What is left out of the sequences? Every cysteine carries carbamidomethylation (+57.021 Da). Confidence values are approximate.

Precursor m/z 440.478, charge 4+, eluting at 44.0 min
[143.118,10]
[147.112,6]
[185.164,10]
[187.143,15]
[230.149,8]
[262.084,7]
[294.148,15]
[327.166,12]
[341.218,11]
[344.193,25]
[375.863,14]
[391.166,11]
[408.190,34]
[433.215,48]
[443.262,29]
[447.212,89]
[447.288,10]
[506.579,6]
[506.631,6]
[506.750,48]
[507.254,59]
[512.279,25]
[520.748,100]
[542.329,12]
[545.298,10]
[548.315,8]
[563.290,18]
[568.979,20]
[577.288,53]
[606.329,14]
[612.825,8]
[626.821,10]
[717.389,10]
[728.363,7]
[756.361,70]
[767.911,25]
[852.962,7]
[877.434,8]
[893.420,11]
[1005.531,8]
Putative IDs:
#1 FREWHHFLVVNM(ox)K (99%)
Modifications: oxidation on M12
Molecular formula: C83H119N23O18S
Monoisotopic mass: 1757.8824 Da
Share of listed intensity explained: 68%
Bonds covered: 10 of 12
Explained peaks:
[143.118,10] ?
[147.112,6] y1
[185.164,10] ?
[187.143,15] ?
[230.149,8] y2-CH4SO
[262.084,7] internal NM(ox)
[294.148,15] y2
[327.166,12] ?
[341.218,11] ?
[344.193,25] y3-CH4SO
[375.863,14] ?
[391.166,11] y3-NH3
[408.190,34] y3
[433.215,48] b3
[443.262,29] y4-CH4SO
[447.212,89] b6++
[447.288,10] ?
[506.579,6] ?
[506.631,6] ?
[506.750,48] ?
[507.254,59] y4
[512.279,25] ?
[520.748,100] b7++
[542.329,12] y5-CH4SO
[545.298,10] ?
[548.315,8] ?
[563.290,18] ?
[568.979,20] ?
[577.288,53] b8++
[606.329,14] y5
[612.825,8] ?
[626.821,10] b9++
[717.389,10] ?
[728.363,7] y11++
[756.361,70] b5
[767.911,25] ?
[852.962,7] ?
[877.434,8] ?
[893.420,11] b6
[1005.531,8] ?

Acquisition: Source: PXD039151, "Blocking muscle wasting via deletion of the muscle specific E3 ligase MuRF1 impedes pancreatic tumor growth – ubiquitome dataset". The biological material was derived from Mus musculus. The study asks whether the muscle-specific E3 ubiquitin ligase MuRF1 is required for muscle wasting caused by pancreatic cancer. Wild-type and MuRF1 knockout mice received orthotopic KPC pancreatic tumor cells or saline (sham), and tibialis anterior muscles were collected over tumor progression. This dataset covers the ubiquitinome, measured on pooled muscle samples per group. Conditions of this sample: material: tibialis anterior muscle (pooled); extract: diGly (K-ε-GG) ubiquitin remnant peptide enrichment. Proteins were cut into peptides with trypsin. MS2 spectra: HCD, acquired on Orbitrap Fusion Lumos.